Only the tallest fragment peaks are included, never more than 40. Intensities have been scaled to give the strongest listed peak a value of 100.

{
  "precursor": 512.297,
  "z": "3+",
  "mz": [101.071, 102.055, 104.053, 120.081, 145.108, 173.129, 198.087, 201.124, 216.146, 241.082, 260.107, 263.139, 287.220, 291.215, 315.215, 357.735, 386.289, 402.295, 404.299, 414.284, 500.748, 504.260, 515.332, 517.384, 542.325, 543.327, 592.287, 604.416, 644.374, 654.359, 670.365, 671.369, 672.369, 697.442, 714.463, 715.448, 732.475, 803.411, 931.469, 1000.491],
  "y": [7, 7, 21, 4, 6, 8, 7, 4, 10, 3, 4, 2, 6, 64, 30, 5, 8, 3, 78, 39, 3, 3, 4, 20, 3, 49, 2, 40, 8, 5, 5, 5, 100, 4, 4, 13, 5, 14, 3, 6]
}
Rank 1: [iTRAQ4plex]-AVVEEMQSLLK[iTRAQ4plex]
Match confidence: 99%
Modifications: an iTRAQ 4-plex tag on the N-terminus and an iTRAQ 4-plex tag on K11 | Molecular formula: C62[13C]6H119N15[15N]2O20S | Monoisotopic mass: 1533.8680 Da | Explained intensity: 93% | Bond coverage: 10 of 10 | Protein: Transducin beta-like protein 2 (Tbl2, Q9R099) | Position in protein: 402-412 | Precursor neutral mass: 1533.869 Da
Peak labels: imm Q at 101.071, imm E at 102.055, imm M at 104.053, whole tag at 145.108, SL-CO internal at 173.129, SL internal at 201.124, b(1) at 216.146, MQ internal at 260.107, a(2) at 287.220, y(1) at 291.215, b(2) at 315.215, y(5)-H2O^2 at 357.735, a(3) at 386.289, y(2) at 404.299, b(3) at 414.284, a(4) at 515.332, y(3) at 517.384, b(4) at 543.327, y(4) at 604.416, a(5) at 644.374, b(5)-H2O at 654.359, b(5) at 672.369, y(5)-H2O at 714.463, y(5)-NH3 at 715.448, y(5) at 732.475, b(6) at 803.411, b(7) at 931.469, b(8)-H2O at 1000.491

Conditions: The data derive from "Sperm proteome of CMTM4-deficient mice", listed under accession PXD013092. Organism of origin: Mus musculus. Conditions of this sample: material: sperm; itraq mix: Cmtm4 knockout and wild type. Digestion was done with trypsin. The mass spectrometer was Q Exactive.